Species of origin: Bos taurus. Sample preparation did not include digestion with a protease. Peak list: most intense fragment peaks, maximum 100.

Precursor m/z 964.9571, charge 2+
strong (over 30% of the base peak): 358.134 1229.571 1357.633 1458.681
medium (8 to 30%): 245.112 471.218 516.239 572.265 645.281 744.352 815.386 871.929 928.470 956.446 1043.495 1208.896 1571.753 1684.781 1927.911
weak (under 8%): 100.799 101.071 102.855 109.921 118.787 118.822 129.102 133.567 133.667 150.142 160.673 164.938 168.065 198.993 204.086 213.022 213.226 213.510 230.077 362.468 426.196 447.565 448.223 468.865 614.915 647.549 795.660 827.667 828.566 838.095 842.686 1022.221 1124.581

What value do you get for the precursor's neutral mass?
The expression (m/z − 1.00728) × 2 evaluates to 1927.900 Da.

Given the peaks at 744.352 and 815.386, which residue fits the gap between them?
The peaks are 71.034 apart, matching alanine (A) with residue mass 71.037.

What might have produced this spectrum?
DNQITQWDLAVERDPE
Match probability: 0.99

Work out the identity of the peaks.
m/z 245.112: y2+
m/z 516.239: y4+
m/z 645.281: y5+
m/z 744.352: y6+
m/z 815.386: y7+
m/z 928.470: y8+
m/z 1043.495: y9+
m/z 1229.571: y10+
m/z 1357.633: y11+
m/z 1458.681: y12+
m/z 1571.753: y13+
m/z 230.077: b2+
m/z 358.134: b3+
m/z 471.218: b4+
m/z 572.265: b5+
m/z 1684.781: b14+
m/z 101.071: imm. Q

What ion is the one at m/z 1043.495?
The signal at m/z 1043.495 corresponds to y9+, namely the last 9 residues (DLAVERDPE), charge 1+.

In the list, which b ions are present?
b2, b3, b4, b5 and b14.

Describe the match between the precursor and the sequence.
The m/z calculates to 964.9529, so the error is +4.4 ppm.